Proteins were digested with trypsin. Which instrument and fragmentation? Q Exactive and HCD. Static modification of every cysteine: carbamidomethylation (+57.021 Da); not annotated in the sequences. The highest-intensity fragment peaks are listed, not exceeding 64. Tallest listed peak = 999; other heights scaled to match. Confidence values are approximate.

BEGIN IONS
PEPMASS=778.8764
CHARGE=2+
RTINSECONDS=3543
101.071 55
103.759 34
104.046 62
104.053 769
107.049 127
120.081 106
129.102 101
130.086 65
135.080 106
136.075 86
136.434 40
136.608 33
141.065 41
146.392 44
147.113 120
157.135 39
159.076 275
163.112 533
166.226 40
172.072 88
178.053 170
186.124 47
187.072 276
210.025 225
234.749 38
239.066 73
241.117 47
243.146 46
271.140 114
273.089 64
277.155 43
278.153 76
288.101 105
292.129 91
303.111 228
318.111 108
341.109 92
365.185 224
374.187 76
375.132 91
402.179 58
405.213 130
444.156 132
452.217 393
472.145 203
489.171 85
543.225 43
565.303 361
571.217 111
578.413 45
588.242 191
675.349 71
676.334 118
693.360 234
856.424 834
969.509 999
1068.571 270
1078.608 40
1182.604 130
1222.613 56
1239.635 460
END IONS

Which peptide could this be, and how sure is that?
DAMGNVLYQLSSMK [99%]

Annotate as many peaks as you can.
mz,ion
147.113,y1 +K
278.153,y2 +M
365.185,y3 +S
452.217,y4 +S
565.303,y5 +L
693.360,y6 +Q
856.424,y7 +Y
969.509,y8 +L
1068.571,y9 +V
1182.604,y10 +N
1239.635,y11 +G
187.072,b2 +DA
318.111,b3 +M
375.132,b4 +G
489.171,b5 +N
588.242,b6 +V
129.102,y1-H2O
130.086,y1-NH3
675.349,y6-H2O
676.334,y6-NH3
1222.613,y11-NH3
472.145,b5-NH3
571.217,b6-NH3
159.076,a2
172.072,internal-GN
271.140,internal-GNV
277.155,internal-LY
292.129,internal-YQ
303.111,internal-MGN
402.179,internal-MGNV
405.213,internal-LYQ
101.071,imm. Q
104.053,imm. M
136.075,imm. Y

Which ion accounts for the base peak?
That peak, m/z 969.509, is y8: the last 8 residues (LYQLSSMK), charge 1+.

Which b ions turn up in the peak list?
b2, b3, b4, b5 and b6.

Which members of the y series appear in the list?
y1, y2, y3, y4, y5, y6, y7, y8, y9, y10 and y11.